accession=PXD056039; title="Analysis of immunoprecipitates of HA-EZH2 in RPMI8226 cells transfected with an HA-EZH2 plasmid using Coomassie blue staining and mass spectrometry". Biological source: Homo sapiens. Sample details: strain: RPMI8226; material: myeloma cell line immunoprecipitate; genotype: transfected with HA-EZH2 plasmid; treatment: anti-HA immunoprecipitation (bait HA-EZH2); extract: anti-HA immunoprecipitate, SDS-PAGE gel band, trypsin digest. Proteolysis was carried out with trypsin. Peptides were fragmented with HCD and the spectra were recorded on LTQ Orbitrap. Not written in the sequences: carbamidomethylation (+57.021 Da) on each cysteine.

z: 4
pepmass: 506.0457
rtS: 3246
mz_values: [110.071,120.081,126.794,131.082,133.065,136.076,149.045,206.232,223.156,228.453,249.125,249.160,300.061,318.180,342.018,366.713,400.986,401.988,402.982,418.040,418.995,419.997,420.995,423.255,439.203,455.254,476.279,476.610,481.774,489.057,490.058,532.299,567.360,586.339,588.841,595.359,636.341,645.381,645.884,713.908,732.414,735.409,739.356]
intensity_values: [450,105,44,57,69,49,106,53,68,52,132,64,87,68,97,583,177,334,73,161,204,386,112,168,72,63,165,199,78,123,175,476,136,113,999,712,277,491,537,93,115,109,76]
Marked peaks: 481.774 y9^2 | 532.299 y10^2 +T | 588.841 y11^2 +L | 645.381 y12^2 +I | 713.908 y13^2 +H | 476.279 y13^3 | 595.359 b5 | 732.414 b6 +H | 366.713 b6^2 | 423.255 b7^2 +I | 567.360 a5 | 110.071 imm H | 476.610 y13^3 M+1 | 645.884 y12^2 M+1
Best hit: RIQ(+0.98)PVHILTSVSSLRGTR
Confidence: 0.85
Modifications: deamidation on Q3; Elemental formula: C87H153N29O26; Precursor error: -0.2 ppm; Residues whose order the peaks leave open: R1-V5, S10-R18